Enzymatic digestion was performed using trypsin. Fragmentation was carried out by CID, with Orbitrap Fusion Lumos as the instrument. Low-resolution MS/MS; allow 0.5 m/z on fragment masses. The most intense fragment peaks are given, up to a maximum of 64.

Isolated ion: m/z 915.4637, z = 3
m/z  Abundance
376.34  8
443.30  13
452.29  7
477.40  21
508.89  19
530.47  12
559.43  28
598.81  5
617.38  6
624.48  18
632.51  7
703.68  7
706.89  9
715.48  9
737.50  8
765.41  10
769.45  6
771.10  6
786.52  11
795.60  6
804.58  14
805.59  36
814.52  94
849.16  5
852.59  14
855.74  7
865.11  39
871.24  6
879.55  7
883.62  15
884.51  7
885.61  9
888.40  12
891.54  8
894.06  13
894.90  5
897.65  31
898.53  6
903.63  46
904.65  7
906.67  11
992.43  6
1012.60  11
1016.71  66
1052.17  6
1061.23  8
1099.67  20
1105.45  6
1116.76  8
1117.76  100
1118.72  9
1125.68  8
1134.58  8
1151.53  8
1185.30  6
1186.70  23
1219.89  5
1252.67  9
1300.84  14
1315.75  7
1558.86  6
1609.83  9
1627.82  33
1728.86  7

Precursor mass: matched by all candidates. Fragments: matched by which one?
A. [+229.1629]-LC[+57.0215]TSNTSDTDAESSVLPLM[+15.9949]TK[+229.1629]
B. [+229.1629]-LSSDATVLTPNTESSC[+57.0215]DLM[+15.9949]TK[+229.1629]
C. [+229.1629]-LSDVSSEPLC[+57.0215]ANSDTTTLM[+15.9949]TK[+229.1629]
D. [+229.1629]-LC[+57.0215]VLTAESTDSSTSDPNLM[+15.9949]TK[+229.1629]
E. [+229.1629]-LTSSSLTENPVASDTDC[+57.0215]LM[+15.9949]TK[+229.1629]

B, sequence [+229.1629]-LSSDATVLTPNTESSC[+57.0215]DLM[+15.9949]TK[+229.1629].

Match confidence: confident
Assigned peaks: y1 376.34 | y2 477.40 | y3 624.48 | y4 737.50 | y5 852.59 | y6 1012.60 | y7 1099.67 | y8 1186.70 | y9 1315.75 | y12 1627.82 | y12(2+) 814.52 | y13 1728.86 | y13(2+) 865.11 | b4 632.51 | b5 703.68 | b6 804.58 | b7 903.63 | b8 1016.71 | b8(2+) 508.89 | b9 1117.76 | b9(2+) 559.43 | b12(2+) 715.48 | b13 1558.86 | b18(2+) 1061.23 | b19(2+) 1134.58 | b20(2+) 1185.30 | y12-18 1609.83 | y12-18(2+) 805.59 | b6-18 786.52 | b7-18 885.61 | b13-18(2+) 771.10 | b18-18(2+) 1052.17 | b19-18(2+) 1125.68 | a11 1300.84 | b7 M+1 904.65 | b9 M+1 1118.72